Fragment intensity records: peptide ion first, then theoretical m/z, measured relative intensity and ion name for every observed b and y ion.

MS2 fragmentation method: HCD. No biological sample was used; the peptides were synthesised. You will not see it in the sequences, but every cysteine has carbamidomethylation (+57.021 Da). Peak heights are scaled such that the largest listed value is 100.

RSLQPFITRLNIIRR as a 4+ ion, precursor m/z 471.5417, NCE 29
175.119	50	y1
357.224	50	b3
466.961	100	y11³⁺
485.283	100	b4
521.336	25	y8²⁺
577.878	50	y9²⁺
699.938	75	y11²⁺

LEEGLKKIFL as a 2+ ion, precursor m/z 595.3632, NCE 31
132.102	17	y1
243.134	100	b2
279.170	64	y2
474.300	49	y8²⁺
520.349	19	y4
529.816	57	b9²⁺
538.821	55	y9²⁺
648.444	27	y5
798.472	43	b7
818.550	24	y7
911.556	53	b8
947.592	41	y8
1076.635	15	y9

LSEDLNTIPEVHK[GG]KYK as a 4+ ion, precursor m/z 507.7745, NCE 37
147.113	15	y1
201.123	19	b2
310.176	14	y2
330.166	2	b3
381.549	2	y8³⁺
409.238	8	y5²⁺
438.271	7	y3
445.193	24	b4
458.772	12	y6²⁺
523.293	8	y7²⁺
558.277	7	b5
571.819	100	y8²⁺
628.362	2	y9²⁺
672.320	5	b6
680.409	17	y4
773.368	7	b7
817.468	19	y5
916.536	14	y6
1045.579	6	y7
1142.632	15	y8

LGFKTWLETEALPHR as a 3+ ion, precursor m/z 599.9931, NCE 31
171.113	7	b2
175.119	22	y1
205.119	19	y3²⁺
261.661	4	y4²⁺
297.180	2	y5²⁺
318.181	2	b3
361.701	2	y6²⁺
367.205	2	b6²⁺
409.231	100	y3
412.225	6	y7²⁺
423.747	2	b7²⁺
446.276	2	b4
476.746	1	y8²⁺
488.269	4	b8²⁺
522.315	24	y4
538.792	5	b9²⁺
547.324	4	b5
593.352	51	y5
603.314	6	b10²⁺
626.328	4	y10²⁺
638.832	2	b11²⁺
722.394	29	y6
733.403	17	b6
740.899	3	y12²⁺
814.433	3	y13²⁺
823.442	26	y7
842.944	4	y14²⁺
846.487	18	b7
952.485	10	y8
975.530	10	b8
1065.569	2	y9
1076.578	3	b9
1205.620	2	b10
1276.657	5	b11
1352.696	1	y11

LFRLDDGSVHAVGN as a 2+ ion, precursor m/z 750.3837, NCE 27
133.061	3	y1
190.082	4	y2
289.151	2	y3
360.188	5	y4
497.247	10	y5
570.793	60	b10²⁺
596.315	1	y6
606.312	100	b11²⁺
620.307	1	y12²⁺
645.372	5	b5
655.846	58	b12²⁺
684.357	24	b13²⁺
740.369	5	y8
760.399	11	b6
855.396	2	y9
904.452	3	b8
1003.521	22	b9
1140.580	8	b10
1211.617	3	b11

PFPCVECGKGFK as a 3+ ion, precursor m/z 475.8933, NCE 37
147.113	67	y1
245.128	69	b2
294.181	25	y2
348.679	5	y6²⁺
351.203	72	y3
479.298	13	y4
502.212	24	b4
536.319	53	y5
542.749	22	y9²⁺
591.276	48	y10²⁺
601.280	6	b5
696.350	89	y6
825.392	100	y7
924.461	87	y8
1084.491	87	y9

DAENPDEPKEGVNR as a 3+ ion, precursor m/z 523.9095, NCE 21
187.071	33	b2
316.114	15	b3
400.225	9	y7²⁺
430.157	10	b4
464.746	2	y8²⁺
522.259	4	y9²⁺
570.786	92	y10²⁺
574.294	2	y5
627.807	84	y11²⁺
692.329	100	y12²⁺
698.305	2	b13²⁺
727.847	1	y13²⁺
799.442	2	y7

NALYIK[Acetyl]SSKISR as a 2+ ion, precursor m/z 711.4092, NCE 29
175.119	6	y1
186.087	39	b2
262.151	15	y2
299.171	81	b3
375.235	10	y3
424.253	8	y7²⁺
462.235	33	b4
480.795	15	y8²⁺
562.327	49	y9²⁺
575.319	7	b5
590.362	12	y5
618.869	63	y10²⁺
654.388	17	y11²⁺
677.394	51	y6
745.424	3	b6
847.500	79	y7
960.584	80	y8
1047.583	2	b9
1123.647	100	y9
1160.667	5	b10
1236.731	18	y10
1247.699	1	b11

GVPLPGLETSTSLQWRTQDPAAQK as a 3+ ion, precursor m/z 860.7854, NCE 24
147.113	2	y1
157.097	2	b2
254.150	21	b3
367.234	10	b4
514.298	23	y5
815.421	3	y14²⁺
858.937	5	y15²⁺
909.461	8	y16²⁺
973.982	10	y17²⁺
1030.524	2	y18²⁺
1059.035	8	y19²⁺
1107.561	100	y20²⁺
1164.103	5	y21²⁺
1212.630	13	y22²⁺

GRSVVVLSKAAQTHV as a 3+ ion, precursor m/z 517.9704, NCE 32
118.086	4	y1
250.153	2	b5²⁺
255.145	35	y2
299.687	8	b6²⁺
356.193	14	y3
356.229	2	b7²⁺
377.714	16	y7²⁺
399.745	2	b8²⁺
400.230	10	b4
421.230	20	y8²⁺
463.793	2	b9²⁺
477.772	8	y9²⁺
484.251	8	y4
499.299	78	b5
534.830	4	b11²⁺
555.289	33	y5
576.840	2	y11²⁺
598.367	100	b6
598.859	4	b12²⁺
626.326	71	y6
649.383	14	b13²⁺
669.891	2	y13²⁺
711.451	61	b7
717.912	6	b14²⁺
754.421	16	y7
798.483	39	b8
841.453	33	y8
926.578	4	b9
954.537	8	y9

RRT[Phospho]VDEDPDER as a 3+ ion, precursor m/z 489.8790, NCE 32
157.108	5	b2²⁺
175.119	14	y1
247.615	27	b3²⁺
258.624	7	y4²⁺
297.150	3	b4²⁺
304.162	100	y2
313.210	1	b2
354.663	23	b5²⁺
419.188	14	y3
476.698	38	b7²⁺
516.241	56	y4
525.224	3	b8²⁺
582.738	12	b9²⁺
631.268	6	y5
708.319	2	b5
760.311	13	y6
837.361	3	b6
875.338	6	y7
952.388	2	b7
974.406	11	y8

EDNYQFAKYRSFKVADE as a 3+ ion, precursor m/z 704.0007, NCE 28
148.060	100	y1
245.077	25	b2
263.087	55	y2
334.124	12	y3
359.120	16	b3
433.193	8	y4
476.248	16	y8²⁺
557.780	29	y9²⁺
621.828	36	y10²⁺
657.346	63	y11²⁺
730.880	93	y12²⁺
775.357	13	b12²⁺
794.910	73	y13²⁺
876.441	80	y14²⁺
888.939	15	b14²⁺
924.457	25	b15²⁺
933.463	27	y15²⁺
981.971	12	b16²⁺
990.976	29	y16²⁺

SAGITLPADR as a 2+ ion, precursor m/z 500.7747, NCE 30
159.076	15	b2
175.119	10	y1
216.098	32	b3
329.182	7	b4
430.230	4	b5
458.236	52	y4
571.320	21	y5
672.367	100	y6
785.452	5	y7
842.473	32	y8

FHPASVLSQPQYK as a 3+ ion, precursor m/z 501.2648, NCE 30
147.113	7	y1
268.147	9	y4²⁺
285.135	41	b2
310.176	16	y2
376.708	5	b7²⁺
420.224	5	b8²⁺
438.235	2	y3
453.224	8	b4
535.287	100	y4
540.257	15	b5
639.325	40	b6
663.346	3	y5
750.378	50	y6
752.409	18	b7
863.462	10	y7